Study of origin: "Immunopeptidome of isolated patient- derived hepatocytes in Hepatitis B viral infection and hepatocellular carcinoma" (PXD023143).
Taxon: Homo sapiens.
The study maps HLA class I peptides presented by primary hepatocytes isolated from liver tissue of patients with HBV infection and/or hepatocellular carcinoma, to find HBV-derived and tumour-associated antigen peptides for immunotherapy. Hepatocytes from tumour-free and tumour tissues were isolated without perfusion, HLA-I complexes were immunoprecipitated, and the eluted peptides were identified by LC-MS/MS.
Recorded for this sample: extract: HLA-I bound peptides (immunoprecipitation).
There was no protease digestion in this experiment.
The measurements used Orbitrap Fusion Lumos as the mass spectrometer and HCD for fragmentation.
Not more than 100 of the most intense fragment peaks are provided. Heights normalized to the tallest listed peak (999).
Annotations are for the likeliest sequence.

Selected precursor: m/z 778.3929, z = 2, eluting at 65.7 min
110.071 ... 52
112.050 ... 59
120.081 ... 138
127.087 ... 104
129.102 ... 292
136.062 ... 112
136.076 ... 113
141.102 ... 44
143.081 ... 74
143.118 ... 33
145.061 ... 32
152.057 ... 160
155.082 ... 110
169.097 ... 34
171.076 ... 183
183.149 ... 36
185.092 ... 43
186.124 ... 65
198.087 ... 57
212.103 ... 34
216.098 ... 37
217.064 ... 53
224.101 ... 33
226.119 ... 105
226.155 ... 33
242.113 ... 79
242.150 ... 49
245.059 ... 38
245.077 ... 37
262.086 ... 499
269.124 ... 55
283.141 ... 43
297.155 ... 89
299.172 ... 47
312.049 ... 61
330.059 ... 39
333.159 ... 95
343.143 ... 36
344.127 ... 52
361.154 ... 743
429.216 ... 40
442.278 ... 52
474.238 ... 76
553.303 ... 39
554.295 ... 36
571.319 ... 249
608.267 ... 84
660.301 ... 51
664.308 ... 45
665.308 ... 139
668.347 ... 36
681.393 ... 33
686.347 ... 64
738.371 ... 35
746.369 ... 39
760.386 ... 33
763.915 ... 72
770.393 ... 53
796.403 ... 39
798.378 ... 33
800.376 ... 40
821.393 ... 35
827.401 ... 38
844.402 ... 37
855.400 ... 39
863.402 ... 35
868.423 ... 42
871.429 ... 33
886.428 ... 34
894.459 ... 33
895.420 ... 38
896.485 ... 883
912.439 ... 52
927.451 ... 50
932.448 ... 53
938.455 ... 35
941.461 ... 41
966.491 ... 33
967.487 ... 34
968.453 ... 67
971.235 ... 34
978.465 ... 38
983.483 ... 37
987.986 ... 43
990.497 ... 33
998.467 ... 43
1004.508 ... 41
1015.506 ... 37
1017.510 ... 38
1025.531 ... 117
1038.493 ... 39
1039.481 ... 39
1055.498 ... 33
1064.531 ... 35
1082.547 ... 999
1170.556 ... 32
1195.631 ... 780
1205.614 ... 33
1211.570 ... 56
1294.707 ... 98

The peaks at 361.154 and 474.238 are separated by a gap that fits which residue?
Between the peaks lies a gap of 113.084, matching leucine or isoleucine (L/I), for which the residue mass is 113.084.

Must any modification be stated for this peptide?
Yes. Mods: oxidation on M1.

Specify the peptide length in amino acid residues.
The peptide is 14 residues long.

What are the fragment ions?
  442.28 y4
  571.32 y5
  686.35 y6
  896.49 y8
  1025.53 y9
  1082.55 y10
  1195.63 y11
  1294.71 y12
  262.09 b2
  361.15 b3
  474.24 b4
  660.30 b6
  554.30 y5-NH3
  1064.53 y10-H2O
  198.09 b2-CH4SO
  245.06 b2-NH3
  297.16 b3-CH4SO
  343.14 b3-H2O
  344.13 b3-NH3
  333.16 a3
  127.09 int(GP-CO)
  155.08 int(GP)
  245.08 int(DE)

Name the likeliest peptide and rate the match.
M[+15.9949]NVIGEPIDERGPI (prob. 99%)

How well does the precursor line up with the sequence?
Since the calculated m/z is 778.3929, the error works out to 0.0 ppm.

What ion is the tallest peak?
m/z: 1082.547 | Ion: y10 | Description: the last 10 residues (GEPIDERGPI), charge 1+

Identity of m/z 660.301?
At m/z 660.301 the ion is b6, which denotes the first 6 residues (MNVIGE), charge 1+.